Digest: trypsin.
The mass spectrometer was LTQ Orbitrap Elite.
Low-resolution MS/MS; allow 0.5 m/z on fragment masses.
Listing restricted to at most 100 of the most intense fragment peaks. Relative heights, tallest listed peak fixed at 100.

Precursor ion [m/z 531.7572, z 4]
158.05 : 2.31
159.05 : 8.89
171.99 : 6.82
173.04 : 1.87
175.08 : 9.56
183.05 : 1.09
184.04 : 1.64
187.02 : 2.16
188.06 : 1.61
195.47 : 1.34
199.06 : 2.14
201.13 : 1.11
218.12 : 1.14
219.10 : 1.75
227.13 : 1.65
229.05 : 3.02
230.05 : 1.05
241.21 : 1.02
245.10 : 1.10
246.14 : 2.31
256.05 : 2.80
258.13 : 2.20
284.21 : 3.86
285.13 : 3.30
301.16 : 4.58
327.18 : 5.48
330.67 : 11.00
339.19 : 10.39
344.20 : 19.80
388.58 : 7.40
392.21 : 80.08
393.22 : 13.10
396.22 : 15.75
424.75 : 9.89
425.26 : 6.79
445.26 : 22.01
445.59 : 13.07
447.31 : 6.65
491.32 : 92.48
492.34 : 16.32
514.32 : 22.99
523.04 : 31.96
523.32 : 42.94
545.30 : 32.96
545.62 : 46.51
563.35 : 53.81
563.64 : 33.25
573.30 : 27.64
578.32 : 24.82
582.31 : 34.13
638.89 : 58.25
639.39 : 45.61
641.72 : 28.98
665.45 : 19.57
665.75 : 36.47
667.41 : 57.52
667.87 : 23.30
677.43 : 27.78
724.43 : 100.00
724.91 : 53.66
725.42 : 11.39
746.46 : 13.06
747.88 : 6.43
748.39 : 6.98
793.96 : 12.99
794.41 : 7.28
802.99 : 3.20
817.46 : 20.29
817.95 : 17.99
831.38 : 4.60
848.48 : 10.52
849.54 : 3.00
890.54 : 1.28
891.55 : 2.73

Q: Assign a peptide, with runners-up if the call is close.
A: HGLDNYRGYSLGNWVCAAK
Assignment confidence: near certain, 99%

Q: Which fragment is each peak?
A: y4 = 392.21 | y5 +V = 491.32 | y5²⁺ = 246.14 | y6 +W = 677.43 | y6²⁺ = 339.19 | y7²⁺ +N = 396.22 | y8 +G = 848.48 | y8²⁺ = 424.75 | y14²⁺ = 794.41 | b10²⁺ = 582.31 | b11²⁺ +L = 638.89 | b12²⁺ +G = 667.41 | b12³⁺ = 445.59 | b13²⁺ +N = 724.43 | b14²⁺ +W = 817.46 | b14³⁺ = 545.62 | y8-NH3 = 831.38 | b10-H2O²⁺ = 573.30 | imm. W = 159.05 | y4 isotope = 393.22 | y5 isotope = 492.34 | y8 isotope = 849.54

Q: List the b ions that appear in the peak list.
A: b10, b11, b12, b13 and b14.

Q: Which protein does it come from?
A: Lysozyme C (LYZ, P00698, Gallus gallus), residues 33 to 51.

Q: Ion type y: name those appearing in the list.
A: y4, y5, y6, y7, y8 and y14.

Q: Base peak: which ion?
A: m/z 724.43 corresponds to b13²⁺, i.e. the first 13 residues (HGLDNYRGYSLGN), charge 2+.